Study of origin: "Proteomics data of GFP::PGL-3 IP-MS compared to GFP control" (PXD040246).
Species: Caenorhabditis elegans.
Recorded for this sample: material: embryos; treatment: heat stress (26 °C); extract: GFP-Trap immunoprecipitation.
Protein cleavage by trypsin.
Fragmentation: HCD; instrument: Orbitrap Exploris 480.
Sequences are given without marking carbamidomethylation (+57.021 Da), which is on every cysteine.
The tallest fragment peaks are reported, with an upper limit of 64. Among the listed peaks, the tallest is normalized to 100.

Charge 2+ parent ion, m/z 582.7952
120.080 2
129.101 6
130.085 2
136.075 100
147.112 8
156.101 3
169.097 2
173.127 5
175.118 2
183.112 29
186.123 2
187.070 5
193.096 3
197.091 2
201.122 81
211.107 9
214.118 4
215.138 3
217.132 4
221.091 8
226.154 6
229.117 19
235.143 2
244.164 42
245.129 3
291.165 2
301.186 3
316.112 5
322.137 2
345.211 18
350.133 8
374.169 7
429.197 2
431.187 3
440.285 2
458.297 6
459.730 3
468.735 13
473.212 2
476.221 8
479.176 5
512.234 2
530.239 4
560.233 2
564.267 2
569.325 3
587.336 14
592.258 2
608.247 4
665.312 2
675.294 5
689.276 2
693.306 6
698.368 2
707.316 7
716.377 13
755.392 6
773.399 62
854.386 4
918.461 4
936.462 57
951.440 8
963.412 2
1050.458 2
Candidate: EVYGEELTPK
Chance of being right: 99%
Elemental formula: C52H81N11O19
Monoisotopic mass: 1163.5710 Da
Precursor mass error: +4.1 ppm
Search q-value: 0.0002
Protein match: Ubiquitin carboxyl-terminal hydrolase 47 (CELE_T05H10.1, Q22240)
Taxon: Caenorhabditis elegans
Peak assignments: Imm-Y (136.075); a2 (201.122); y7 (773.399); y8 (936.462); y2 (244.164); b2 (229.117); y3 (345.211); y5 (587.336); y8^2+ (468.735); y6 (716.377); b2-18 (211.107); int YGE (350.133); int YG (221.091); y1 (147.112); b3-18 (374.169); y2-18 (226.154); y7-18 (755.392); y1-18 (129.101); y4 (458.297); int GE (187.070); int YGEE (479.176); int GEE (316.112); b4-18 (431.187); y5-18 (569.325); y8-18^2+ (459.730); int LT (215.138); int YG-28 (193.096); y1-17 (130.085); y4-18 (440.285); b5-18 (560.233); int GEEL (429.197); y6-18 (698.368); b6-18 (689.276)